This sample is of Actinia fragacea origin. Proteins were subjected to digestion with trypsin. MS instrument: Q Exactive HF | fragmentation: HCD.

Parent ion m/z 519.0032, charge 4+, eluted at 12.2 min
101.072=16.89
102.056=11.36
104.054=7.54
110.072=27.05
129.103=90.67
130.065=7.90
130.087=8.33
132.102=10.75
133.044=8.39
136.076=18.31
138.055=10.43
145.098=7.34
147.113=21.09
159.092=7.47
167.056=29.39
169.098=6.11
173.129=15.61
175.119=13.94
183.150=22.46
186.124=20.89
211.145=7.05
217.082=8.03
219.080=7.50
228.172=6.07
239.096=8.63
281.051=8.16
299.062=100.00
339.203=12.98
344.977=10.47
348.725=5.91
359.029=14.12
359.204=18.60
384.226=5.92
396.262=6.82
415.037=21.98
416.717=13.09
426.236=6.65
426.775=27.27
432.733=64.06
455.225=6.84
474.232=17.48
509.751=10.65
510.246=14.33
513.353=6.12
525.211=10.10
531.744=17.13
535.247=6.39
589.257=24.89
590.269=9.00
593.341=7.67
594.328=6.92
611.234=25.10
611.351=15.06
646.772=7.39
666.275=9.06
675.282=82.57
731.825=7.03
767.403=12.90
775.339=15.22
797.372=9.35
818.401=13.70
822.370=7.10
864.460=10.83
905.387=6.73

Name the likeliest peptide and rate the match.
GKPIQSIGDDDDDEERRK (confident, 99%)

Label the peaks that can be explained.
147.113 (y1 +K) | 359.204 (y5^2) | 416.717 (y6^2 +D) | 474.232 (y7^2 +D) | 531.744 (y8^2 +D) | 589.257 (y9^2 +D) | 646.772 (y10^2 +D) | 675.282 (y11^2 +G) | 731.825 (y12^2 +I) | 775.339 (y13^2 +S) | 186.124 (b2 +GK) | 396.262 (b4 +PI) | 611.351 (b6 +QS) | 129.103 (y1-H2O) | 130.087 (y1-NH3) | 666.275 (y11-H2O^2) | 169.098 (b2-NH3) | 593.341 (b6-H2O) | 594.328 (b6-NH3) | 339.203 (int. PIQ) | 426.236 (int. PIQS) | 101.072 (imm(Q)) | 102.056 (imm(E))

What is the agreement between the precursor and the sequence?
Using the theoretical m/z of 519.0015, one obtains an error of +3.2 ppm.

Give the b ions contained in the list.
b2, b4 and b6.

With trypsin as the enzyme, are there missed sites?
2 missed: after R16 and R17.

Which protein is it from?
Band 4.1-like protein 1 (LOC116288924, A0A6P8HGD4, Actinia tenebrosa), residues 605 to 622.